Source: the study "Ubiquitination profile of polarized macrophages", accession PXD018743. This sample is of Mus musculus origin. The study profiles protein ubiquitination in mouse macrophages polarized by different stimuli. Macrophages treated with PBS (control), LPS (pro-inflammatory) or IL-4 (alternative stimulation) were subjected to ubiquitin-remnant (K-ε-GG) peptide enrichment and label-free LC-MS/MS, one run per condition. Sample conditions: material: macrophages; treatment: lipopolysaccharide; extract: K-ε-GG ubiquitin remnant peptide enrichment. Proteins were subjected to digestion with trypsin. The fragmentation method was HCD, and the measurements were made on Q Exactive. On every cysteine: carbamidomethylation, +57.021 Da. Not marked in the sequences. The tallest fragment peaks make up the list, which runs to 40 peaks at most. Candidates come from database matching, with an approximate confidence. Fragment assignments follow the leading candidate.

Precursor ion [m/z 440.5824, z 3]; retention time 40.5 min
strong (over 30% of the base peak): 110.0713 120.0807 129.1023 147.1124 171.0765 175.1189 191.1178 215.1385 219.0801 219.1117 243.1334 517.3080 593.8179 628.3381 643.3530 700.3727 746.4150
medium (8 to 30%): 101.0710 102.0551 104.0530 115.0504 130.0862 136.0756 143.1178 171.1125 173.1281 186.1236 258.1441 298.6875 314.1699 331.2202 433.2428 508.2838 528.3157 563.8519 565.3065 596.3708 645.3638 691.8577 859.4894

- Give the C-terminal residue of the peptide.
  The residue is lysine (K).

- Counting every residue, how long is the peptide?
  10 residues.

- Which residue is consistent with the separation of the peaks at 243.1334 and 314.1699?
  It works out to 71.0365, which fits alanine (A) (residue mass 71.0371).

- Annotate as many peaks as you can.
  {"147.1124": "y1", "517.3080": "y3", "645.3638": "y4", "746.4150": "y5", "859.4894": "y6", "243.1334": "b2", "314.1699": "b3", "129.1023": "y1-H2O", "130.0862": "y1-NH3", "258.1441": "y2-NH3", "628.3381": "y4-NH3", "215.1385": "a2", "433.2428": "int(AFLT)", "101.0710": "immonium Q", "102.0551": "immonium E", "120.0807": "immonium F"}

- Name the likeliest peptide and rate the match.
  * LEAFLTQK(gg)QK, almost certain